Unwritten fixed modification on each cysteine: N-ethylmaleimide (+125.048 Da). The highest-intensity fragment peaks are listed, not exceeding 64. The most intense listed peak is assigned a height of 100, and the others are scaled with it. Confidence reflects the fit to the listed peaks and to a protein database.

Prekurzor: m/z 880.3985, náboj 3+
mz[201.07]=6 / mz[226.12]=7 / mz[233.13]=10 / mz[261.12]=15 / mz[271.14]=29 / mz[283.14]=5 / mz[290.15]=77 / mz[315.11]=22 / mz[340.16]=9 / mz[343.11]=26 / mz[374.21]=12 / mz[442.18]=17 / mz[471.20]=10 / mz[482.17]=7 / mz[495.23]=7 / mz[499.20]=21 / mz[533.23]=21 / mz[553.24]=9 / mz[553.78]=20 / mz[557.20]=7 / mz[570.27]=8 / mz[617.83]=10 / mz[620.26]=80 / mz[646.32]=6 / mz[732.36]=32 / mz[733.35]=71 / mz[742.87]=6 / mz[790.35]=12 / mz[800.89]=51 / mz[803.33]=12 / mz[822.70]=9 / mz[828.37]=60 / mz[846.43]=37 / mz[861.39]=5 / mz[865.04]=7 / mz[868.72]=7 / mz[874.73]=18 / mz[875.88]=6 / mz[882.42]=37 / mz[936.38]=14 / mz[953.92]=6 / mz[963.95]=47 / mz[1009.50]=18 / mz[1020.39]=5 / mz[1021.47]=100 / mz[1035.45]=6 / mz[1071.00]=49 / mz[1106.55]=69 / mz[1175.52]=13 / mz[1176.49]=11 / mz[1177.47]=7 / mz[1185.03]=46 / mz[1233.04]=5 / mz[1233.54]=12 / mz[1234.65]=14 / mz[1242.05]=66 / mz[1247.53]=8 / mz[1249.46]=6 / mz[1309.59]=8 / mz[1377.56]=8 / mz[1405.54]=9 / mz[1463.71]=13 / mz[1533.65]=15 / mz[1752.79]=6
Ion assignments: 290.15 = y(2), 533.23 = y(5), 620.26 = y(6), 733.35 = y(7), 846.43 = y(8), 1009.50 = y(9), 1106.55 = y(10), 553.78 = y(10)²⁺, 1234.65 = y(11), 617.83 = y(11)²⁺, 1463.71 = y(14), 732.36 = y(14)²⁺, 800.89 = y(15)²⁺, 882.42 = y(16)²⁺, 963.95 = y(17)²⁺, 1021.47 = y(18)²⁺, 1071.00 = y(19)²⁺, 1185.03 = y(20)²⁺, 790.35 = y(20)³⁺, 1242.05 = y(21)²⁺, 828.37 = y(21)³⁺, 861.39 = y(22)³⁺, 271.14 = b(3), 499.20 = b(4), 1405.54 = b(12), 1533.65 = b(13), 953.92 = b(16)²⁺, 1175.52 = b(21)²⁺, 1233.04 = b(22)²⁺, 1233.54 = y(21)-NH3²⁺, 482.17 = b(4)-NH3, 471.20 = a(4), 1377.56 = a(12), 874.73 = precursor-NH3³⁺, 233.13 = int. PY-CO, 261.12 = int. PY, 315.11 = int. NC-CO, 343.11 = int. NC, 374.21 = int. PYL, 442.18 = int. VNC, 557.20 = int. NCVD
ID: GVNCVDYYHGGDKPYLISGADDR
Conf.: 99%
PTMs: only the fixed ones
Elemental formula: C115H167N31O39S
Calculated monoisotopic mass: 2638.1758 Da
Protein: Coatomer subunit beta' (beta'COP, O62621)
Location: 187-209
Organism: Drosophila melanogaster
Neutral mass: 2638.174 Da
Order not fixed by the main ion series: G10-D12, G19-D21

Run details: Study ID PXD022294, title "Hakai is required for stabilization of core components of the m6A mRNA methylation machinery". Taxon: Drosophila melanogaster. Recorded for this sample: strain: S2R+; material: cells; genotype: control knockdown (lacZ dsRNA). The protease used was trypsin. Fragment spectra were generated by HCD and measured on Q Exactive Plus.